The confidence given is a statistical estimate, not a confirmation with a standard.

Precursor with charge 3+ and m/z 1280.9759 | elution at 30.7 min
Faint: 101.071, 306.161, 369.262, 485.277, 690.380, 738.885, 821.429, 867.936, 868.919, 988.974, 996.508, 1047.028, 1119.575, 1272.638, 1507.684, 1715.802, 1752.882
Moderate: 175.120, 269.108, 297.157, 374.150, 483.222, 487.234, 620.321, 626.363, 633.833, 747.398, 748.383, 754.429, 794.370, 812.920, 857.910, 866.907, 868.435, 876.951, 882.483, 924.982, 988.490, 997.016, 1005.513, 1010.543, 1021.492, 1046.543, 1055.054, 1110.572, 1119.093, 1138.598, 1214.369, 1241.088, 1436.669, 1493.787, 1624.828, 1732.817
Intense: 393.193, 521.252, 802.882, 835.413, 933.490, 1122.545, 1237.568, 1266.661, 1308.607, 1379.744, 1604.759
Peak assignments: [(175.12, "y1 +R"), (306.16, "y2 +M"), (393.19, "y3 +S"), (521.25, "y4 +Q"), (620.32, "y5 +V"), (748.38, "y6 +Q"), (835.41, "y7 +S"), (1021.49, "y8 +W"), (1122.55, "y9 +T"), (1237.57, "y10 +D"), (1308.61, "y11 +A"), (1436.67, "y12 +Q"), (1604.76, "y14 +PA"), (802.88, "y14^2"), (1732.82, "y15 +Q"), (866.91, "y15^2"), (369.26, "b3 +VLR"), (626.36, "b5 +QE"), (754.43, "b6 +Q"), (882.48, "b7 +Q"), (1010.54, "b8 +Q"), (1138.60, "b9 +Q"), (1266.66, "b10 +Q"), (633.83, "b10^2"), (1379.74, "b11 +L"), (690.38, "b11^2"), (1493.79, "b12 +N"), (747.40, "b12^2"), (1624.83, "b13 +M"), (812.92, "b13^2"), (1752.88, "b14 +Q"), (876.95, "b14^2"), (933.49, "b15^2 +L"), (1005.51, "b17^2 +SG"), (1055.05, "b18^2 +V"), (794.37, "y14-NH3^2"), (1715.80, "y15-NH3"), (857.91, "y15-H2O^2"), (738.89, "b12-NH3^2"), (867.94, "b14-H2O^2"), (868.44, "b14-NH3^2"), (924.98, "b15-NH3^2"), (996.51, "b17-H2O^2"), (1046.54, "b18-NH3^2"), (1110.57, "b19-NH3^2"), (297.16, "QPA internal"), (374.15, "NMQ internal"), (483.22, "PAQAD internal"), (487.23, "QLNM internal"), (101.07, "imm(Q)"), (997.02, "b17-H2O^2 iso1")]
Putative peptide: VLRQEQQQQQLNMQLSGVQPAQADTWSQVQSMR (99%)
Elemental formula: C160H262N52O54S2
Calculated mass: 3839.8795 Da
Precursor mass error: +6.9 ppm
Cleavages seen: 27 of 32
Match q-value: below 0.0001
Organism: Nitratidesulfovibrio vulgaris
Observed mass: 3839.906 Da

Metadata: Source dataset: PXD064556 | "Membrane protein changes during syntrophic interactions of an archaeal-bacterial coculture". Organisms in this study: Nitratidesulfovibrio vulgaris str. Hildenborough and Methanococcus maripaludis S2. Experimental condition: material: whole cells; medium: CCMA medium, anaerobic, 37 °C; time: stationary phase. The peptides result from digestion with trypsin. Acquisition details: instrument Orbitrap Exploris 480, fragmentation HCD.